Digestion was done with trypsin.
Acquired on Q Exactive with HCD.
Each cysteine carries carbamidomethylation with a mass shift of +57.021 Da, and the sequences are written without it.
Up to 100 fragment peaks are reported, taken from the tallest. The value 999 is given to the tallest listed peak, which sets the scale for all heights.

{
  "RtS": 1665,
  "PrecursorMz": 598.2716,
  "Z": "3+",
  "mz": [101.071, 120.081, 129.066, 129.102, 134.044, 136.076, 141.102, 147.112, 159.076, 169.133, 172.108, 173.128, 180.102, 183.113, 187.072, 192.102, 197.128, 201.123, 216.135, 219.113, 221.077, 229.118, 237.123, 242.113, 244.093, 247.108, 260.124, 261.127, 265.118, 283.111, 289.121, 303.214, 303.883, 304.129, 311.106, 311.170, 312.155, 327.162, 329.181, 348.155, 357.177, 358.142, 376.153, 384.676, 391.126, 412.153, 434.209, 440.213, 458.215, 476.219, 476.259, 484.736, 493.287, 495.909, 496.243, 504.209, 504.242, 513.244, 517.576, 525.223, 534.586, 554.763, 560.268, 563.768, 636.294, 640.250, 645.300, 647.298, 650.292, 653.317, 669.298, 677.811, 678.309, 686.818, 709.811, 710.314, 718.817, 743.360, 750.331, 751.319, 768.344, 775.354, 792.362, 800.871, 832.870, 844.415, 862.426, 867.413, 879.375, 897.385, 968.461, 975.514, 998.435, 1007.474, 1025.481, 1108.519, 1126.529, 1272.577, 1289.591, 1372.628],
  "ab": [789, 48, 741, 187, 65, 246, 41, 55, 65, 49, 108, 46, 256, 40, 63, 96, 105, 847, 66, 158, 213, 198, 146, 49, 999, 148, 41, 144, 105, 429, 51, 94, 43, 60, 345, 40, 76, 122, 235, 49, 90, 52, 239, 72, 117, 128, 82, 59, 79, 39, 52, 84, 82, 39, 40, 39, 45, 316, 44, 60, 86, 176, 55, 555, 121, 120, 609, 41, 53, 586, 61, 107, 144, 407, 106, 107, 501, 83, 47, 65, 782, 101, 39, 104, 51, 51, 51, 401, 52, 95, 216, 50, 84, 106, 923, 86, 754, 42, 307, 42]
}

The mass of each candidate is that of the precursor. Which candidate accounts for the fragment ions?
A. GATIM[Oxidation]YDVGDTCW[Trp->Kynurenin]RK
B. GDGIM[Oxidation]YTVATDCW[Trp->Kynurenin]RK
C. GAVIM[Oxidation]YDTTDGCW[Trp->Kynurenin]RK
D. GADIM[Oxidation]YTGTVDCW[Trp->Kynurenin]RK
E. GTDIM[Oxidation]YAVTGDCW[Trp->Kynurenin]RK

Candidate D.

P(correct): 90%
What each peak is: {"147.112": "y1", "303.214": "y2", "493.287": "y3", "653.317": "y4", "327.162": "y4(2+)", "768.344": "y5", "384.676": "y5(2+)", "867.413": "y6", "434.209": "y6(2+)", "968.461": "y7", "484.736": "y7(2+)", "513.244": "y8(2+)", "1126.529": "y9", "563.768": "y9(2+)", "1289.591": "y10", "645.300": "y10(2+)", "718.817": "y11(2+)", "775.354": "y12(2+)", "832.870": "y13(2+)", "129.066": "b2", "244.093": "b3", "357.177": "b4", "504.209": "b5", "129.102": "y1-18", "476.259": "y3-17", "636.294": "y4-17", "750.331": "y5-18", "751.319": "y5-17", "476.219": "y7-17(2+)", "1007.474": "y8-18", "504.242": "y8-18(2+)", "1108.519": "y9-18", "554.763": "y9-18(2+)", "1372.628": "y11-64", "686.818": "y11-64(2+)", "709.811": "y11-18(2+)", "743.360": "y12-64(2+)", "800.871": "y13-64(2+)", "440.213": "b5-64", "101.071": "a2", "329.181": "a4", "159.076": "int. TG", "173.128": "int. TV-28", "183.113": "int. TV-18", "187.072": "int. AD", "201.123": "int. TV", "229.118": "int. DI", "237.123": "int. YT-28", "242.113": "int. TGT-18", "247.108": "int. YT-18", "260.124": "int. TGT", "261.127": "int. IM[Oxidation]", "265.118": "int. YT", "283.111": "int. M[Oxidation]Y-28", "311.106": "int. M[Oxidation]Y", "376.153": "int. DIM[Oxidation]", "412.153": "int. M[Oxidation]YT", "136.076": "Y immonium", "710.314": "y11-18(2+) 13C"}